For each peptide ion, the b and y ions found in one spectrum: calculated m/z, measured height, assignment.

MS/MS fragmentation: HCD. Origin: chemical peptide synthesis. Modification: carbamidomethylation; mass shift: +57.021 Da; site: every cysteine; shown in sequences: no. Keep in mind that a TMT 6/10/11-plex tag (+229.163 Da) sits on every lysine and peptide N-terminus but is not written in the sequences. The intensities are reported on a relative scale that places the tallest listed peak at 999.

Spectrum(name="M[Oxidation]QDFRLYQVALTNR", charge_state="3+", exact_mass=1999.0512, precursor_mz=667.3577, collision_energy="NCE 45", peakList=[
    (175.119,999,"y_1"),
    (289.162,156,"y_2"),
    (377.206,47,"b_1"),
    (390.210,187,"y_3"),
    (401.233,47,"y_7^2"),
    (462.234,78,"b_5^2"),
    (503.294,187,"y_4"),
    (505.264,31,"b_2"),
    (574.331,546,"y_5"),
    (600.308,47,"b_7^2"),
    (617.357,47,"y_10^2"),
    (620.291,140,"b_3"),
    (664.337,62,"b_8^2"),
    (673.399,437,"y_6"),
    (690.891,765,"y_11^2"),
    (748.404,16,"y_12^2"),
    (749.390,31,"b_10^2"),
    (801.458,390,"y_7"),
    (812.434,47,"y_13^2"),
    (964.521,500,"y_8"),
    (1077.605,359,"y_9")
])

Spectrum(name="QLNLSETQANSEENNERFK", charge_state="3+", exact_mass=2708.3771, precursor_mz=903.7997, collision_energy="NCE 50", peakList=[
    (120.081,50,"Imm-F"),
    (340.226,20,"y_3^2"),
    (358.229,999,"b_1"),
    (376.276,230,"y_1"),
    (471.313,360,"b_2"),
    (523.344,180,"y_2"),
    (585.356,689,"b_3"),
    (679.445,40,"y_3"),
    (698.440,220,"b_4"),
    (785.472,130,"b_5"),
    (808.488,20,"y_4"),
    (914.514,100,"b_6"),
    (1015.562,20,"b_7"),
    (1036.574,30,"y_6"),
    (1165.616,20,"y_7"),
    (1495.734,10,"y_10")
])

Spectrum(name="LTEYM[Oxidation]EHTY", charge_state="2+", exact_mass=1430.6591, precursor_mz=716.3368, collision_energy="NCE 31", peakList=[
    (182.081,63,"y_1"),
    (283.129,202,"y_2"),
    (343.254,152,"b_1"),
    (420.188,291,"y_3"),
    (444.302,76,"b_2"),
    (549.230,63,"y_4"),
    (573.345,430,"b_3"),
    (575.276,784,"b_7^2"),
    (625.800,658,"b_8^2"),
    (736.408,696,"b_4"),
    (859.329,38,"y_6"),
    (883.443,392,"b_5"),
    (1012.486,999,"b_6"),
    (1089.419,38,"y_8"),
    (1149.545,76,"b_7")
])

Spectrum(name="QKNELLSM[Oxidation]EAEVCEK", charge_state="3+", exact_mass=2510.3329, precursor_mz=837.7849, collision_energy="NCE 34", peakList=[
    (333.178,30,"y_3^2"),
    (358.229,110,"b_1"),
    (376.276,559,"y_1"),
    (415.268,140,"b_3^2"),
    (479.790,999,"b_4^2"),
    (505.318,230,"y_2"),
    (536.332,719,"b_5^2"),
    (592.874,480,"b_6^2"),
    (636.390,310,"b_7^2"),
    (665.349,589,"y_3"),
    (709.908,50,"b_8^2"),
    (764.417,340,"y_4"),
    (774.429,340,"b_9^2"),
    (809.947,40,"b_10^2"),
    (829.530,70,"b_3"),
    (874.469,30,"b_11^2"),
    (893.460,190,"y_5"),
    (958.572,220,"b_4"),
    (964.497,170,"y_6"),
    (1071.656,160,"b_5"),
    (1093.540,110,"y_7"),
    (1184.740,80,"b_6"),
    (1271.772,50,"b_7")
])

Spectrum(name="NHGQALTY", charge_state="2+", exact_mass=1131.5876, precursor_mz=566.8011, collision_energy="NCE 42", peakList=[
    (182.081,140,"y_1"),
    (283.129,70,"y_2"),
    (333.680,999,"b_4^2"),
    (344.213,150,"b_1"),
    (369.198,280,"b_5^2"),
    (481.272,190,"b_2"),
    (538.294,430,"b_3"),
    (666.352,290,"b_4"),
    (737.389,180,"b_5"),
    (850.473,20,"b_6")
])

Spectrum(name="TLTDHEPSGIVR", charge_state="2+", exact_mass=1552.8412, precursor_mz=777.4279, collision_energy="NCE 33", peakList=[
    (175.119,280,"y_1"),
    (274.187,40,"y_2"),
    (331.218,300,"b_1"),
    (387.271,20,"y_3"),
    (444.302,200,"b_2"),
    (463.743,120,"b_6^2"),
    (512.269,30,"b_7^2"),
    (545.350,100,"b_3"),
    (555.781,20,"y_10^2"),
    (584.296,110,"b_9^2"),
    (612.323,20,"y_11^2"),
    (628.378,749,"y_6"),
    (640.838,110,"b_10^2"),
    (660.377,989,"b_4"),
    (690.372,70,"b_11^2"),
    (757.420,100,"y_7"),
    (797.435,160,"b_5"),
    (894.479,999,"y_8"),
    (926.478,470,"b_6"),
    (1009.506,100,"y_9"),
    (1110.554,180,"y_10"),
    (1167.584,30,"b_9"),
    (1223.638,120,"y_11"),
    (1280.668,40,"b_10"),
    (1379.737,90,"b_11")
])

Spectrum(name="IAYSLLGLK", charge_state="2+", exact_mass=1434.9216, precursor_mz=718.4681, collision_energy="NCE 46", peakList=[
    (343.254,999,"b_1"),
    (376.276,589,"y_1"),
    (414.291,939,"b_2"),
    (430.294,10,"y_6^2"),
    (489.360,180,"y_2"),
    (546.381,519,"y_3"),
    (577.355,559,"b_3"),
    (659.465,240,"y_4"),
    (664.387,789,"b_4"),
    (772.549,90,"y_5"),
    (777.471,260,"b_5"),
    (859.581,110,"y_6"),
    (890.555,120,"b_6"),
    (947.576,100,"b_7"),
    (1022.645,50,"y_7"),
    (1093.682,60,"y_8")
])

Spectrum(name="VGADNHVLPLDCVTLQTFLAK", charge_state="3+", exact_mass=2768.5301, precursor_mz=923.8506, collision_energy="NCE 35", peakList=[
    (329.239,50,"b_1"),
    (376.276,440,"y_1"),
    (386.260,20,"b_2"),
    (412.217,999,"b_6^2"),
    (447.313,500,"y_2"),
    (457.297,40,"b_3"),
    (461.751,470,"b_7^2"),
    (518.293,320,"b_8^2"),
    (560.397,350,"y_3"),
    (566.819,30,"b_9^2"),
    (572.324,270,"b_4"),
    (623.361,40,"b_10^2"),
    (680.875,190,"b_11^2"),
    (686.367,679,"b_5"),
    (707.465,370,"y_4"),
    (760.890,130,"b_12^2"),
    (808.513,500,"y_5"),
    (823.426,539,"b_6"),
    (860.948,60,"b_14^2"),
    (867.987,10,"y_13^2"),
    (917.490,20,"b_15^2"),
    (922.494,559,"b_7"),
    (924.529,589,"y_14^2"),
    (936.572,350,"y_6"),
    (981.519,30,"b_16^2"),
    (1035.578,719,"b_8"),
    (1049.656,190,"y_7"),
    (1150.703,260,"y_8"),
    (1245.715,20,"b_10"),
    (1249.772,40,"y_9"),
    (1360.742,50,"b_11"),
    (1409.802,50,"y_10"),
    (1524.829,40,"y_11"),
    (1619.841,10,"b_13"),
    (1637.913,20,"y_12"),
    (1734.966,100,"y_13"),
    (1848.050,20,"y_14")
])

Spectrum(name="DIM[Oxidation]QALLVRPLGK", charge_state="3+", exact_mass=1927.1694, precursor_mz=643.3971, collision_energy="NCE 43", peakList=[
    (322.221,60,"y_4^2"),
    (345.197,659,"b_1"),
    (376.276,120,"y_1"),
    (400.271,50,"y_5^2"),
    (433.297,310,"y_2"),
    (449.805,40,"y_6^2"),
    (458.281,250,"b_2"),
    (506.347,30,"y_7^2"),
    (546.381,120,"y_3"),
    (562.889,40,"y_8^2"),
    (598.408,110,"y_9^2"),
    (605.317,90,"b_3"),
    (643.434,999,"y_4"),
    (662.437,140,"y_10^2"),
    (733.375,50,"b_4"),
    (792.497,20,"y_12^2"),
    (799.535,40,"y_5"),
    (804.412,80,"b_5"),
    (898.604,40,"y_6"),
    (917.496,50,"b_6"),
    (1011.688,50,"y_7"),
    (1124.772,40,"y_8"),
    (1195.809,40,"y_9"),
    (1323.867,30,"y_10")
])